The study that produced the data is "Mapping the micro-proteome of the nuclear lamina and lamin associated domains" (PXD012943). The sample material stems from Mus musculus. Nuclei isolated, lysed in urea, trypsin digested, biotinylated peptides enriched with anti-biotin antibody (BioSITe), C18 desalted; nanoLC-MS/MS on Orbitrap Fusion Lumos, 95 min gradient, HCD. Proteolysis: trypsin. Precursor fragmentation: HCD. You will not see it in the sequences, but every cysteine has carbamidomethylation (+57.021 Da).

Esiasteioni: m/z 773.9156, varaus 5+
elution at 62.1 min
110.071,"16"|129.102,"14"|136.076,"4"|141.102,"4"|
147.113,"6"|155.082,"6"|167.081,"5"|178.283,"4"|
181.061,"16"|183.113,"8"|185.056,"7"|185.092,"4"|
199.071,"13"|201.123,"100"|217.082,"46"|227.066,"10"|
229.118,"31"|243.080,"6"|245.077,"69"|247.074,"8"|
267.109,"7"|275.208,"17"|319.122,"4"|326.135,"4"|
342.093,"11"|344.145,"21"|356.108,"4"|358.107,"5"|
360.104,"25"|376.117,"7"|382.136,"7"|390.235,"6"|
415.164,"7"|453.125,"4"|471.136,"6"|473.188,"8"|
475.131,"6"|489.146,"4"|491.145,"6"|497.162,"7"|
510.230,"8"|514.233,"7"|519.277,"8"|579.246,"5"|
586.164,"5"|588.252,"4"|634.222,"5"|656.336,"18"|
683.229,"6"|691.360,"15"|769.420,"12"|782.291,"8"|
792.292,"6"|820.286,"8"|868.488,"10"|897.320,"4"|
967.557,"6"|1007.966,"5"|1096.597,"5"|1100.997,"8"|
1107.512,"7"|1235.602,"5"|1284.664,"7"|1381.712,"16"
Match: DLDEMDEDEDEDDVGEHEDDHPGMEVVLHEDKK (0.99)
Modifications: none
Elemental formula: C156H233N41O70S2
Monoisotopic mass: 3864.5374 Da
Mass error: +1.1 ppm
Explained intensity: 80%
Cleavages seen: 16 of 32
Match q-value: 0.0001
From protein: 116 kDa U5 small nuclear ribonucleoprotein component (Eftud2, A2AH85)
Neutral mass: 3864.542 Da
Residues whose order the peaks leave open: D1-L2, M5-V14, G15-E16, H17-H21, G23-M24
Assignments:
- 201.12: a2
- 245.08: int DE
- 217.08: int DE-CO
- 229.12: b2
- 360.10: int DED
- 344.15: b3
- 656.34: y5
- 275.21: y2
- 110.07: immonium H
- 1381.71: y12
- 691.36: y12^2
- 129.10: y1-H2O
- 769.42: y6
- 342.09: int DED-H2O
- 868.49: y7
- 227.07: int DE-H2O
- 473.19: b4
- 247.07: int MD
- 1101.00: y19^2
- 510.23: int HEDK
- 519.28: y4
- 382.14: int HED
- 415.16: int PGME
- 1284.66: y11
- 376.12: int DEM
- 514.23: int PGMEV
- 497.16: int HEDD
- 267.11: int EH
- 491.15: int DEMD
- 390.24: y3
- 475.13: int DEDD
- 155.08: int PG
- 967.56: y8
- 147.11: y1
- 1096.60: y9
- 1007.97: y17^2
- 358.11: int DEM-H2O
- 489.15: int DEDE
- 326.14: b3-H2O